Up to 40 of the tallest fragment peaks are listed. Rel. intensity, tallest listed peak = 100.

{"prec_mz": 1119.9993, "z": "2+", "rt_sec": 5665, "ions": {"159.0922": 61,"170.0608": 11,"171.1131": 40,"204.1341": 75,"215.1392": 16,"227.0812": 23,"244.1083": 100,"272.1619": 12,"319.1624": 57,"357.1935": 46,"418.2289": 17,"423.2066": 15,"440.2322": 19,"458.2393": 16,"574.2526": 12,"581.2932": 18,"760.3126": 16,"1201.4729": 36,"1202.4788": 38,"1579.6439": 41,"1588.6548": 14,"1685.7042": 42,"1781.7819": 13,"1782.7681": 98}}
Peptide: WGITPPYTDADYYDYVDGK
Match confidence: 90%
Molecular formula: C105H139N21O34; Theoretical neutral mass: 2237.9793 Da; Intensity explained: 59%; Order not fixed by the main ion series: W1-G2, P5-D14, G18-K19
Interpreted peaks:
- 244.1083: b2
- 204.1341: y2
- 159.0922: W immonium
- 319.1624: y3
- 357.1935: b3
- 171.1131: int. GI
- 440.2322: b4-H2O
- 581.2932: y5
- 418.2289: y4
- 215.1392: int. IT
- 458.2393: b4
- 272.1619: int. GIT
- 574.2526: int. PPYTD

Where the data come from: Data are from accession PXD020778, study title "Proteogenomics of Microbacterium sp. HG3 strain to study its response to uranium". Sample source (organism): Microbacterium sp. Sample conditions: strain: HG3. Enzyme used for proteolysis: trypsin. Instrument used: Q Exactive HF.